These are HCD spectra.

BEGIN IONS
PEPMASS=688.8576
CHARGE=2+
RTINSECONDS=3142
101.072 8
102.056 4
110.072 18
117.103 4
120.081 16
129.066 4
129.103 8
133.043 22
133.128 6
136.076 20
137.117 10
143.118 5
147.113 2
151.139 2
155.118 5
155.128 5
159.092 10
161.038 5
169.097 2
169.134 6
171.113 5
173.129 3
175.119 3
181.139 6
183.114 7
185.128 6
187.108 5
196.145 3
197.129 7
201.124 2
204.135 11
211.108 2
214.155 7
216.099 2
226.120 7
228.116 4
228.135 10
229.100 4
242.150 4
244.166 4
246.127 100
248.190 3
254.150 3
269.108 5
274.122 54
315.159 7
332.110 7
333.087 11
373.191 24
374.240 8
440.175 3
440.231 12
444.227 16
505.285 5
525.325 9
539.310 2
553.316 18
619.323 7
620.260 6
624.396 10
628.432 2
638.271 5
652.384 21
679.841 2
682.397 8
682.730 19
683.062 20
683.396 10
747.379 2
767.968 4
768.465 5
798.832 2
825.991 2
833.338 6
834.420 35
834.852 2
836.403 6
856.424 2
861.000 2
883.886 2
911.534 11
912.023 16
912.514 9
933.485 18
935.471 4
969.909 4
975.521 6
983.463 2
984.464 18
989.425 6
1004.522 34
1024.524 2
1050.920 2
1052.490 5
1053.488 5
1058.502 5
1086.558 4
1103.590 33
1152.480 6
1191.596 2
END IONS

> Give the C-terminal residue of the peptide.
Lysine (K).

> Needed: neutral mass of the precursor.
Result 1375.701 Da; calc: (m/z − 1.00728) × 2.

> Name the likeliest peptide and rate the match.
C(cam)IVAVSQNMGIGK 99%

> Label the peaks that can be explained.
246.13 a2 | 274.12 b2 | 834.42 y8 | 1004.52 y10 | 1103.59 y11 | 373.19 b3 | 133.04 a1 | 933.49 y9 | 444.23 b4 | 204.14 y2 | 228.14 GIG internal | 129.10 y1-H2O | 101.07 immonium Q | 374.24 y4 | 619.32 y6 | 171.11 VA internal | 505.29 y5 | 187.11 y2-NH3 | 143.12 VA-CO internal | 1086.56 y11-NH3 | 747.38 y7 | 679.84 parent-H2O 2+ | 216.10 SQ internal | 147.11 y1

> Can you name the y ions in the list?
y1, y2, y4, y5, y6, y7, y8, y9, y10 and y11.